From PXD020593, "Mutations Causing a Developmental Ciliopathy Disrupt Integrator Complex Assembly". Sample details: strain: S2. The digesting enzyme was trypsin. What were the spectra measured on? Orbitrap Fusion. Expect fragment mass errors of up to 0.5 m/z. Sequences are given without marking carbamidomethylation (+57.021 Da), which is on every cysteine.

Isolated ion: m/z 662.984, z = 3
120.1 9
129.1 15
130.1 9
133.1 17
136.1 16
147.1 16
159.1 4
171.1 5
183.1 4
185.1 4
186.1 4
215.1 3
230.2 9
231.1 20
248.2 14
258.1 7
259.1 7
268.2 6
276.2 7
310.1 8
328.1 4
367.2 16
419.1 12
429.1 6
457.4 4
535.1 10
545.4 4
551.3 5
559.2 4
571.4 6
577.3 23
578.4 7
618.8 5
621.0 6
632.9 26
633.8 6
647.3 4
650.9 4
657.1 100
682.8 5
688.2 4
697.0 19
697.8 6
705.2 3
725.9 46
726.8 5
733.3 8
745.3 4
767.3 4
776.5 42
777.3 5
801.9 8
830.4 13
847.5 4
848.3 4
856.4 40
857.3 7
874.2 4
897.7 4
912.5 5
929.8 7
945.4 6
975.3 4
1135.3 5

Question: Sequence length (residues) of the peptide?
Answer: 17 residues.

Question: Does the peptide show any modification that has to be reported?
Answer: Negative.

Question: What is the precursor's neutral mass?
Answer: 1985.930 Da, the result of (m/z minus 1.00728) times 3.

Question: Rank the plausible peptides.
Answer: QFCTGEYRPDGVPIGYK, high, 99%

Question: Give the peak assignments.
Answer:
y1 147.1
y2 310.1
y3 367.2
y5 577.3
y7 733.3
y9 945.4
y10++ 551.3
y11++ 632.9
y13++ 725.9
y14++ 776.5
y15++ 856.4
y16++ 929.8
b2 276.2
y1-H2O 129.1
b2-H2O 258.1
b3-NH3 419.1
b6-H2O 705.2
b11-H2O++ 647.3
b12-H2O++ 697.0
b13-H2O++ 745.3
b14-H2O++ 801.9
a2 248.2
b15-H2O++ or y8-H2O 830.4
p-H2O+++ 657.1
immonium F 120.1
immonium Y 136.1
y5 13C 578.4